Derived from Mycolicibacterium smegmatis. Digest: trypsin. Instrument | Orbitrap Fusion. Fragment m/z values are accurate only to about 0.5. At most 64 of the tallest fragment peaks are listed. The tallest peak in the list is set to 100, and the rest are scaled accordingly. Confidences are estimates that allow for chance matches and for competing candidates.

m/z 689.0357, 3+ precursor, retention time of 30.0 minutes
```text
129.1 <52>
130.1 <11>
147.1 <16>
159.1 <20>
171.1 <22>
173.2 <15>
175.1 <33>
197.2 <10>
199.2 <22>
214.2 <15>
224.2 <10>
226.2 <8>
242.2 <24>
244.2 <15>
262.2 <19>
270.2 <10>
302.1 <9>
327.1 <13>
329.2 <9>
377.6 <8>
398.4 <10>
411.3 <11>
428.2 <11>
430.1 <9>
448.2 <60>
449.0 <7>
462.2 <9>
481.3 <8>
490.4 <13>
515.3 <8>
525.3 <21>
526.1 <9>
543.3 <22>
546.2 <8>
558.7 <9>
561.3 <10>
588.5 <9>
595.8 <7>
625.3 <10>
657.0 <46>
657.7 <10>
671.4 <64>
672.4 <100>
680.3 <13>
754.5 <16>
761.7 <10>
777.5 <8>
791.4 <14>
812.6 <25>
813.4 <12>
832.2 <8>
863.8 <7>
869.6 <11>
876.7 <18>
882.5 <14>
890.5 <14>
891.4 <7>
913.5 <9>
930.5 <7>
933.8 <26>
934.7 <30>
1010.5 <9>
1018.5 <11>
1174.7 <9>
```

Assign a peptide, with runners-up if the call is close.
VVDKTYNAGVKVETATVDR
Chance of being right: 0.99
Could also be: none found

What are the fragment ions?
mz,ion
171.1,a2
175.1,y1
199.2,b2
490.4,y4
515.3,a5 or b10-H2O++
543.3,b5
561.3,y5
588.5,b11++
671.4,y13-H2O++
680.3,y13++
791.4,y7
812.6,y15++
876.7,y16++
890.5,y8
930.5,b9-H2O
1018.5,y9
1174.7,y11

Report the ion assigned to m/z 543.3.
Identity of m/z 543.3: b5 - the first 5 residues (VVDKT), charge 1+.